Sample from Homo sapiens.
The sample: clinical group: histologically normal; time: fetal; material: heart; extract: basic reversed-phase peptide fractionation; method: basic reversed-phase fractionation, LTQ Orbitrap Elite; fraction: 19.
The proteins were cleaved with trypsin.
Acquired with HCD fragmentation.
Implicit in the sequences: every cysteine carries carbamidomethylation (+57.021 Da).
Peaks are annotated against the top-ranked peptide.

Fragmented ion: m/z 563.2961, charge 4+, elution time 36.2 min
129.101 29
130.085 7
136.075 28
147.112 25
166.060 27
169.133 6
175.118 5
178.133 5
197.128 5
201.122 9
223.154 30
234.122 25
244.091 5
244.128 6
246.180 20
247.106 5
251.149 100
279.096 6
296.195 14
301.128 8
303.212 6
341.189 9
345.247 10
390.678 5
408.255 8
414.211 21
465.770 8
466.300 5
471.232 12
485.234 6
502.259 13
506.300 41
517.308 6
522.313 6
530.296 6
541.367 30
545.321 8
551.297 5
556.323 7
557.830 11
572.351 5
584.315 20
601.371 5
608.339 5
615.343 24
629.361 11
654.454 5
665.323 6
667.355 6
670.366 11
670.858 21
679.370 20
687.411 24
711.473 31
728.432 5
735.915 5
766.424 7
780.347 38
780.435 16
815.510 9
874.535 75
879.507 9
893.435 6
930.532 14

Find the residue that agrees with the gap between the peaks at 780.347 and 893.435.
A difference of 113.088 is observed; it matches leucine or isoleucine (L/I), residue mass 113.084.

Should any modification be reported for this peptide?
Modifications to report: none.

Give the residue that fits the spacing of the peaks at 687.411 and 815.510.
The observed gap, 128.099, agrees with the residue mass of lysine (K), 128.095.

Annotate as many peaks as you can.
[(147.112, "y1"), (303.212, "y2"), (517.308, "y4"), (687.411, "y6"), (815.510, "y7"), (408.255, "y7²⁺"), (930.532, "y8"), (465.770, "y8²⁺"), (522.313, "y9²⁺"), (557.830, "y10²⁺"), (615.343, "y11²⁺"), (679.370, "y12²⁺"), (735.915, "y13²⁺"), (502.259, "b5"), (665.323, "b6"), (780.347, "b7"), (390.678, "b7²⁺"), (893.435, "b8"), (129.101, "y1-H2O"), (130.085, "y1-NH3"), (670.366, "y12-H2O²⁺"), (670.858, "y12-NH3²⁺"), (485.234, "b5-NH3"), (136.075, "Imm-Y")]

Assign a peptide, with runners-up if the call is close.
KTGSQYDIQDAIDKGLVDRK
Certainty: firm

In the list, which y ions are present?
y1, y2, y4, y6, y7, y8, y9, y10, y11, y12 and y13.

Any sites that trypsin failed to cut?
Missed sites: 3, after K1, K14 and R19.

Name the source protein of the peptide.
Desmoplakin (DSP, P15924), residues 2523 to 2542.